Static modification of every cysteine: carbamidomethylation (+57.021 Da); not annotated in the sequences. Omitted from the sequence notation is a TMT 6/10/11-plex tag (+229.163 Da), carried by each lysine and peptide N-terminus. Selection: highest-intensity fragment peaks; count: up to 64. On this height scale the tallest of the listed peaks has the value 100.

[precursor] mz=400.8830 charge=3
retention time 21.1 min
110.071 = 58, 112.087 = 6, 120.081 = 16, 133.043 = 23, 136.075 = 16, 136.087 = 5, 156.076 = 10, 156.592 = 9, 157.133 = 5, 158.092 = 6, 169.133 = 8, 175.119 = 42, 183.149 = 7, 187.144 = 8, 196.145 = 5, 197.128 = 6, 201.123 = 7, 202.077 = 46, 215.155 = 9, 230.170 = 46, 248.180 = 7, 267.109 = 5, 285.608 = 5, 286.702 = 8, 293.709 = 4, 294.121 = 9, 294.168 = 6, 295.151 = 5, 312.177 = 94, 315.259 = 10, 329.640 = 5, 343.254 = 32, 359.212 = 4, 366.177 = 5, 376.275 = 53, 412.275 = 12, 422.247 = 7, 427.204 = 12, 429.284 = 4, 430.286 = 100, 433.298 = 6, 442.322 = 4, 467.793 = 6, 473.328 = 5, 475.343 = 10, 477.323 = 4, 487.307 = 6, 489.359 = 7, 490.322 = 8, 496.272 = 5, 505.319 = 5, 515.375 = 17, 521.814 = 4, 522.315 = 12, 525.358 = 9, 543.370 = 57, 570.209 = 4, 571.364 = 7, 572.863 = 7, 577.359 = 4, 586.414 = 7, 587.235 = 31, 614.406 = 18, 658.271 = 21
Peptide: LSLACDHR (high, 99%)
Theoretical neutral mass: 1199.6284 Da; Error: -1.0 ppm; Share of listed intensity explained: 66%; Measured neutral mass: 1199.627 Da
Peak assignments: 110.07 imm H | 112.09 imm R-NH3 | 133.04 imm C(cam) | 156.59 y2^2+ | 158.09 y1-NH3 | 175.12 y1 | 201.12 SL internal | 230.17 intact tag | 285.61 y4-NH3^2+ | 294.12 y4^2+ | 294.17 y2-H2O | 295.15 y2-NH3 | 312.18 y2 | 315.26 a1 | 329.64 y5^2+ | 343.25 b1 | 412.28 b2-H2O | 427.20 y3 | 430.29 b2 | 515.38 a3 | 525.36 b3-H2O | 543.37 b3 | 570.21 y4-NH3 | 586.41 a4 | 587.24 y4 | 614.41 b4 | 658.27 y5

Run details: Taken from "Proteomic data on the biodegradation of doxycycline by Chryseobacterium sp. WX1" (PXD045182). Sample origin: Chryseobacterium sp. P567. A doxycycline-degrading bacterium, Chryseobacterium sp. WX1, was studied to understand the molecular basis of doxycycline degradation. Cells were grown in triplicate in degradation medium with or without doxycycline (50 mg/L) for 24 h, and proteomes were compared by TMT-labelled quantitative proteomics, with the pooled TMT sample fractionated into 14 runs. The sample: strain: WX1; material: cells; time: 24 h; medium: doxycycline degradation medium. Digestion enzyme: trypsin. Fragmentation: HCD; instrument: Orbitrap Exploris 480.